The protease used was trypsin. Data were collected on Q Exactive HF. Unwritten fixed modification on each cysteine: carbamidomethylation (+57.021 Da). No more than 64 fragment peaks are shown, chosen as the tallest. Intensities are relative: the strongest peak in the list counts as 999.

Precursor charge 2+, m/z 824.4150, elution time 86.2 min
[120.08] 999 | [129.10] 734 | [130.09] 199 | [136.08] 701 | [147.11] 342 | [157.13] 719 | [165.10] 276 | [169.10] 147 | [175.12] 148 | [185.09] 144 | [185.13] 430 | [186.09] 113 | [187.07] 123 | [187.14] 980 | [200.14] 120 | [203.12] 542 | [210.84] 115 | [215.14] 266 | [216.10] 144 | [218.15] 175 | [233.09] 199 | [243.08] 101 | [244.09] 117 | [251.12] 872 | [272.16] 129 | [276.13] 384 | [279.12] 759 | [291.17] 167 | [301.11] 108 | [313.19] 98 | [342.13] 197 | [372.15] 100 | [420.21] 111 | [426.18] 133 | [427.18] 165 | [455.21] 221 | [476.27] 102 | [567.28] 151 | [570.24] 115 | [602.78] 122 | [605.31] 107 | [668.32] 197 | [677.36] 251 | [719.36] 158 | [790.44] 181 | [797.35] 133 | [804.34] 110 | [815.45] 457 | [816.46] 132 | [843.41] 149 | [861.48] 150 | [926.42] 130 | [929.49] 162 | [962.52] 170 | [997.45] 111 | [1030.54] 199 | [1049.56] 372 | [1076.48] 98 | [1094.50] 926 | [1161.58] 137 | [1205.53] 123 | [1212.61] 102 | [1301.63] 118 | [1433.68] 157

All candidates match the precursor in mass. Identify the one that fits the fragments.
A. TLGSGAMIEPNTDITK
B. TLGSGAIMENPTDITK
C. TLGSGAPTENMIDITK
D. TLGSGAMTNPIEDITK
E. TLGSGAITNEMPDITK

The peptide is TLGSGAMTNPIEDITK (D). The number of matched b and y ions is 7 for A, 6 for B, 6 for C, 10 for D and 6 for E.

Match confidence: 99%
Assignments:
y(1)+: 147.11
y(4)+: 476.27
y(5)+: 605.31
y(7)+: 815.45
y(8)+: 929.49
y(9)+: 1030.54
y(10)+: 1161.58
y(14)+: 1433.68
b(2)+: 215.14
b(3)+: 272.16
y(1)-H2O+: 129.10
y(1)-NH3+: 130.09
a(2)+: 187.14